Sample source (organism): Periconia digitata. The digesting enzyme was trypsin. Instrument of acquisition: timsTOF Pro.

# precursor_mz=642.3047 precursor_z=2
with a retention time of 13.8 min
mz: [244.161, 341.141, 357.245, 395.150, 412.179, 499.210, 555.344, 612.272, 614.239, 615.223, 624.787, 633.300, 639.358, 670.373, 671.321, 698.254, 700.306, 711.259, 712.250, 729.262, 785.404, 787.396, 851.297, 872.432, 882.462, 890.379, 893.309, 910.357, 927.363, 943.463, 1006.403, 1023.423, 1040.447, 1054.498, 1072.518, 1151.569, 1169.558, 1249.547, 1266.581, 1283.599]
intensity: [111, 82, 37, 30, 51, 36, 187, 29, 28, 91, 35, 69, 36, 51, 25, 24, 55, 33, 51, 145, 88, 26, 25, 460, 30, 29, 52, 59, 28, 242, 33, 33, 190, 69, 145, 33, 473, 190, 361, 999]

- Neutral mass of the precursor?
  Evaluating 2 × (m/z − 1.00728) gives 1282.595 Da.

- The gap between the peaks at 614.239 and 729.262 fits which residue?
  The spacing comes out at 115.023. That corresponds to aspartate (D), residue mass 115.027.

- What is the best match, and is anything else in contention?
  NPEASDDPTIPK
How sure: 0.99

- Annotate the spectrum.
  1283.599 p | 1169.558 y11 | 872.432 y8 | 943.463 y9 | 1040.447 b10 | 555.344 y5 | 1072.518 y10 | 729.262 b7 | 244.161 y2 | 615.223 PEASDD internal | 785.404 y7 | 341.141 b3 | 633.300 p-H2O^2+ | 1054.498 y10-H2O | 712.250 b7-NH3 | 412.179 b4 | 670.373 y6 | 357.245 y3 | 499.210 b5 | 711.259 b7-H2O | 1151.569 y11-H2O | 1023.423 b10-NH3 | 395.150 b4-NH3 | 927.363 b9 | 614.239 b6

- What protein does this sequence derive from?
  Sm domain-containing protein (PDIGIT_LOCUS1628, A0A9W4U5M1), residues 141 to 152.

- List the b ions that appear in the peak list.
  b3, b4, b5, b6, b7, b9 and b10.

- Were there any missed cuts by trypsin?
  Count: 0.

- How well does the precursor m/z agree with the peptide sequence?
  theoretical_mz=642.3093; error=-7.2 ppm.